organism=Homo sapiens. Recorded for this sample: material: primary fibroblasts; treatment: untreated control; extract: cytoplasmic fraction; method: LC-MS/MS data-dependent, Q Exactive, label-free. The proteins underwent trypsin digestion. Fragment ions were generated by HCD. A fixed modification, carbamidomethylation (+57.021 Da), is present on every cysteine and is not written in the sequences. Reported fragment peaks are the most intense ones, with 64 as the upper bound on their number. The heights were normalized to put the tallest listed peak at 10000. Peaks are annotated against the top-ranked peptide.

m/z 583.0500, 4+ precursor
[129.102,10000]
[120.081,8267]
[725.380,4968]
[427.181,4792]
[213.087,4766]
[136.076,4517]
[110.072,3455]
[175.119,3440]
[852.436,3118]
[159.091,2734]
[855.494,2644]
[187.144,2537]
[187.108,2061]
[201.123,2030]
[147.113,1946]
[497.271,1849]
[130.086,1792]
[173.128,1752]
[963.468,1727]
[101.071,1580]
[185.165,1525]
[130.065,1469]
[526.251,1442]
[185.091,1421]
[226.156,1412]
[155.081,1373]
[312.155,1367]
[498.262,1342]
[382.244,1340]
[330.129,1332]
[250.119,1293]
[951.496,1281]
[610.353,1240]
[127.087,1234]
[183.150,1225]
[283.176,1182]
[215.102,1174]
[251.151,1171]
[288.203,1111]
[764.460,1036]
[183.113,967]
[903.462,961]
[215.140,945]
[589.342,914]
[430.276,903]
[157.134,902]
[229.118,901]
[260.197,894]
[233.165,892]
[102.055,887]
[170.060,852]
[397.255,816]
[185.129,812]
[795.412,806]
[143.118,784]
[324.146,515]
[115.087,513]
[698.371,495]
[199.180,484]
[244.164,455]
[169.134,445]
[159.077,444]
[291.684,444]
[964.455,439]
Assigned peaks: 147.113 is y1, 260.197 is y2, 397.255 is y3, 795.412 is y6, 852.436 is y7, 155.081 is b2, 283.176 is b3, 382.244 is b4, 497.271 is b5, 610.353 is b6, 725.380 is b7, 129.102 is y1-18, 130.086 is y1-17, 963.468 is y8-17, 183.113 is b4-17^2, 127.087 is a2, 312.155 is internal DVP, 330.129 is internal DVD, 427.181 is internal DVPD, 526.251 is internal PDVDV, 101.071 is imm Q, 110.072 is imm H, 159.091 is imm W
Peptide call: GPKVDIDVPDVDVQGPDWHLK
Est. probability: 0.50
Next best: GPKVDIDVPDVN(+0.98)VQGPDWHLK (confidence 0.25); GPKVDIDVPDVNVQ(+0.98)GPDWHLK (confidence 0.15)
Observed mass: 2328.171 Da